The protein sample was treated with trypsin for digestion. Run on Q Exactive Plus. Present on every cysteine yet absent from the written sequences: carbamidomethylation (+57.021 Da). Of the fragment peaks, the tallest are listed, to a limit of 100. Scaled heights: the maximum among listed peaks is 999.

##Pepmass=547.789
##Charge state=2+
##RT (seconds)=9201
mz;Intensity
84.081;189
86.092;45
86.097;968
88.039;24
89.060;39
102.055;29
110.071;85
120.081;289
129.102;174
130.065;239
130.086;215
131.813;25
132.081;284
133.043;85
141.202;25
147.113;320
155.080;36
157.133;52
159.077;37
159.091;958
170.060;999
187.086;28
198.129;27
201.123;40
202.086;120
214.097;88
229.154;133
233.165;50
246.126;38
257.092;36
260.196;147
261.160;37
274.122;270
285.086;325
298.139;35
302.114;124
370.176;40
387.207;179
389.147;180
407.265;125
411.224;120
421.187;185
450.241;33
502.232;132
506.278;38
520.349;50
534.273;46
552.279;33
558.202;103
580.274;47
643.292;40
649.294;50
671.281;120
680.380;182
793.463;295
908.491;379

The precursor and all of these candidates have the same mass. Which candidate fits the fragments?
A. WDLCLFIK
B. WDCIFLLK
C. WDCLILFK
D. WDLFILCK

Answer: A
Totals of matched b and y ions: 8 for A, 6 for B, 6 for C and 5 for D.

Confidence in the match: 0.99
Peak annotations: Imm-K-NH3 at 84.081, Imm-L/I at 86.097, Imm-D at 88.039, Imm-F at 120.081, y1-H2O at 129.102, y1-NH3 at 130.086, Imm-C(cam) at 133.043, y1 at 147.113, Imm-W at 159.091, int(LF-CO) at 233.165, y2 at 260.196, int(LF) at 261.160, a2 at 274.122, b2 at 302.114, int(LCL) at 387.207, int(DLC) at 389.147, y3 at 407.265, int(CLF) at 421.187, int(DLCL) at 502.232, y4 at 520.349, int(LCLF) at 534.273, y5 at 680.380, y6 at 793.463, y7 at 908.491